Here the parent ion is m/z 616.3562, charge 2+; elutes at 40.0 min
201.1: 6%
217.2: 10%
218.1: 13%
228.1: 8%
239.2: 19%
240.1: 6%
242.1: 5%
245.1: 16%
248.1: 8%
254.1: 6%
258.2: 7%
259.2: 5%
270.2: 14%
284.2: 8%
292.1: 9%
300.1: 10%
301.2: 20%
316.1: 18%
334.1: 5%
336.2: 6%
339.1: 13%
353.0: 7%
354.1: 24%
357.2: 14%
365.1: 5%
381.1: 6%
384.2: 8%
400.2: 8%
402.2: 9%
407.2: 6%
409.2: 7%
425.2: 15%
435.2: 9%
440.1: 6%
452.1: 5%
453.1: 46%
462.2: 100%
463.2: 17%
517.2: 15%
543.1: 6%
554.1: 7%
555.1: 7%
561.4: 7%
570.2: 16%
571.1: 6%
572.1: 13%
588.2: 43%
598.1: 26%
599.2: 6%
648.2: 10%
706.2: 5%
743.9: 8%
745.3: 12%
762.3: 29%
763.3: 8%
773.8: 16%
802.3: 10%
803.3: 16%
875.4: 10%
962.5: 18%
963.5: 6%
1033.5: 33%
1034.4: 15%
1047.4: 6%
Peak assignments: y2-NH3 (201.1), y2 (218.1), a3 (242.1), b3 (270.2), b4-H2O (339.1), b4 (357.2), y3 (365.1), y4 (462.2), y4 isotope (463.2), y5 (561.4), y6 (648.2), y7 (762.3), y7 isotope (763.3), y8 (875.4), y9 (962.5), y9 isotope (963.5), y10 (1033.5), y10 isotope (1034.4)
First choice: VVASINSVPFAK - 99%
PTMs: none | Theoretical neutral mass: 1230.6972 Da | Matched intensity: 38% | Bonds covered: 9 of 11 | Measured neutral mass: 1230.698 Da | Order not fixed by the main ion series: A11-K12

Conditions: The origin of the sample is Bacillus subtilis subsp. subtilis NCIB 3610 = ATCC 6051 = DSM 10. The sample: strain: NCIB 3610; material: pellicle biofilm cells; time: 28 h. Enzyme: trypsin. The peptide ions were fragmented by HCD. MS2 resolution: low (0.5 m/z tolerance).